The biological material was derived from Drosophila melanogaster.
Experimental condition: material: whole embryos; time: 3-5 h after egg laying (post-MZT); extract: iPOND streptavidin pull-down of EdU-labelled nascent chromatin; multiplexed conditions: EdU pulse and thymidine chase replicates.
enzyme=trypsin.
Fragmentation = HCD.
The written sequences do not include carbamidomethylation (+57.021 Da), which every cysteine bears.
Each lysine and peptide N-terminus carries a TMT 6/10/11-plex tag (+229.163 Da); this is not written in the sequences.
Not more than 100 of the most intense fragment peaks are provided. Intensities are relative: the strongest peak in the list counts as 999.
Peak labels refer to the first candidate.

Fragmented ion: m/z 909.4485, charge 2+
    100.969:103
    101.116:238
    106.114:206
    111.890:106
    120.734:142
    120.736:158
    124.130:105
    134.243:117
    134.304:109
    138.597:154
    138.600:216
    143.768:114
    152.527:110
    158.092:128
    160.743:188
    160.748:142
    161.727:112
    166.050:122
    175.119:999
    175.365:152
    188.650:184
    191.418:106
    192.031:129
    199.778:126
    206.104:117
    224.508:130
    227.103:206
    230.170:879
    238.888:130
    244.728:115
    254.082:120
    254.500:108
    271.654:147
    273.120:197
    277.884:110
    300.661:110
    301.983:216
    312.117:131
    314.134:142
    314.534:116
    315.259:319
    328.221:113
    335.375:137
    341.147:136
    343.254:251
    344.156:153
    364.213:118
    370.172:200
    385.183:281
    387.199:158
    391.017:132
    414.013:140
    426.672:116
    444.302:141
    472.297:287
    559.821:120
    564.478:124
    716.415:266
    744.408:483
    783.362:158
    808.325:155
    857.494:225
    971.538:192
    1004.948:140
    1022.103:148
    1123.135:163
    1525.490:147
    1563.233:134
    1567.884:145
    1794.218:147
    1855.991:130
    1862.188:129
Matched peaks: 175.119 -> y1, 387.199 -> y3, 343.254 -> b1, 472.297 -> b2, 744.408 -> b5, 857.494 -> b6, 971.538 -> b7, 158.092 -> y1-17, 273.120 -> y2-17, 370.172 -> y3-17, 783.362 -> y7-64, 315.259 -> a1, 444.302 -> a2, 716.415 -> a5, 314.134 -> internal PES, 341.147 -> internal NPE, 230.170 -> tag ion
Suggested sequence: LESGQINPESM[+15.9949]PDR (prob. 99%)
PTMs: oxidation on M11 | Error: -0.2 ppm | Intensity explained: 40% | Cleavages seen: 7 of 13 | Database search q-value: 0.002 | Stretches of unproven order: S3-Q5, P8-M11, P12-D13